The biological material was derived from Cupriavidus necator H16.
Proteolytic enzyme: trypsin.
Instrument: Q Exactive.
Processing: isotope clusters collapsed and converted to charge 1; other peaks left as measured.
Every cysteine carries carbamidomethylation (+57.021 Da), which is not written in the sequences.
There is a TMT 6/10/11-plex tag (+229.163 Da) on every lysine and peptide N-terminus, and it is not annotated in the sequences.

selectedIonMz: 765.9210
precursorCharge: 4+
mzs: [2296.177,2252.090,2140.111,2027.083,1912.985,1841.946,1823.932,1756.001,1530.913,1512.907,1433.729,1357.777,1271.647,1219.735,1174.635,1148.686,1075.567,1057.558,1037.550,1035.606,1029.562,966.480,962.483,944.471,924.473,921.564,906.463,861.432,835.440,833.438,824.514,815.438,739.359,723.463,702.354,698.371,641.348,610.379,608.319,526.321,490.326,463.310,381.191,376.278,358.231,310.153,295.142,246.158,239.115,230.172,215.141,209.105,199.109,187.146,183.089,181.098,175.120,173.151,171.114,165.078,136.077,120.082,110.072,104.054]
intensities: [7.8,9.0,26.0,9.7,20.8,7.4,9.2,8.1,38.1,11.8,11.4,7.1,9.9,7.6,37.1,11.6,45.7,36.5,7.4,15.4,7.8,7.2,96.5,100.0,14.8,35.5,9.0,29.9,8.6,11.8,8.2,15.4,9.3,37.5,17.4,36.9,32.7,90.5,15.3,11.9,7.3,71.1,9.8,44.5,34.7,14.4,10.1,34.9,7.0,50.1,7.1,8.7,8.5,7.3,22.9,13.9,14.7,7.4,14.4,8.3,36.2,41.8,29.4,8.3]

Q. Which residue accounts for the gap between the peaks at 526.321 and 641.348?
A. That is a gap of 115.027, so it matches aspartate (D) (residue mass 115.027).

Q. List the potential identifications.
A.
#1 QPADGYTIVMGAVATHAINPTLFSK (confidence 99%)

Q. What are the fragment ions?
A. 376.278 is y(1)+, 463.310 is y(2)+, 610.379 is y(3)+, 723.463 is y(4)+, 824.514 is y(5)+, 921.564 is y(6)+, 1035.606 is y(7)+, 1148.686 is y(8)+, 1219.735 is y(9)+, 1756.001 is y(15)+, 358.231 is b(1)+, 526.321 is b(3)+, 641.348 is b(4)+, 698.371 is b(5)+, 861.432 is b(6)+, 962.483 is b(7)+, 1075.567 is b(8)+, 1174.635 is b(9)+, 1433.729 is b(12)+, 1841.946 is b(16)+, 1912.985 is b(17)+, 2140.111 is b(19)+, 944.471 is b(7)-H2O+, 1057.558 is b(8)-H2O+, 1823.932 is b(16)-H2O+, 833.438 is a(6)+, 171.114 is AV internal, 181.098 is PT-H2O internal, 187.146 is TI-CO internal, 199.109 is PT internal, 209.105 is HA internal, 215.141 is TI internal, 239.115 is TH internal, 310.153 is ATH internal, 381.191 is ATHA internal, 104.054 is imm. M, 110.072 is imm. H, 120.082 is imm. F, 136.077 is imm. Y, 230.172 is tag ion

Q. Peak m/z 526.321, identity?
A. m/z 526.321 is assigned as b(3)+, that is, the first 3 residues (QPA), charge 1+.

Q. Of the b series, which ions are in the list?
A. b1, b3, b4, b5, b6, b7, b8, b9, b12, b16, b17 and b19.

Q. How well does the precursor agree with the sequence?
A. We calculate m/z 765.9203, so the error is +1.0 ppm.